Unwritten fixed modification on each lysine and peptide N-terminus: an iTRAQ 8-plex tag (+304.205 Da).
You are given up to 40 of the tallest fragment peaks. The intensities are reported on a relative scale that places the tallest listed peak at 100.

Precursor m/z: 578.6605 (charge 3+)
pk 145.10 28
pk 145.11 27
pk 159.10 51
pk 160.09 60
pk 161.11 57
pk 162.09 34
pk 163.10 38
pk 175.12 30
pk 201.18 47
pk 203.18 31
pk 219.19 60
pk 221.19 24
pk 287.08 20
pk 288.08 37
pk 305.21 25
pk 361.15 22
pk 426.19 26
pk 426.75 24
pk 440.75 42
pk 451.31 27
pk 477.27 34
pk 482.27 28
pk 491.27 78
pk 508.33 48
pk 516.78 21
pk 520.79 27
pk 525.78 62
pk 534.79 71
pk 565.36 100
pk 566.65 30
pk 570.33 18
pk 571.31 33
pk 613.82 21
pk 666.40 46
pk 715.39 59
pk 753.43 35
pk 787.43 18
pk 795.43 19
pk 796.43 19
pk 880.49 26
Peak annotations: 451.31 = y1 | 508.33 = y2 | 565.36 = y3 | 666.40 = y4 | 753.43 = y5 | 880.49 = b6 | 440.75 = b6 2+ | 491.27 = b7 2+ | 534.79 = b8 2+ | 613.82 = b10 2+ | 482.27 = b7-H2O 2+ | 525.78 = b8-H2O 2+ | 305.21 = whole tag
Proposed peptide: RFGGASTSTGGK
Posterior probability: 0.99
PTMs: only the fixed ones | Chemical formula: C60[13C]14H124N22[15N]2O23 | Mass error: -4.9 ppm | Matched intensity: 41% | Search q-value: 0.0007 | Taxon: Phaeodactylum tricornutum | Measured neutral mass: 1732.960 Da | Order not fixed by the main ion series: R1-S6

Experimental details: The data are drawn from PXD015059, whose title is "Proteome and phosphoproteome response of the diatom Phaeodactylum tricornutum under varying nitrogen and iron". The specimen is from Phaeodactylum tricornutum. Protein cleavage by trypsin. Recorded on LTQ Orbitrap Velos.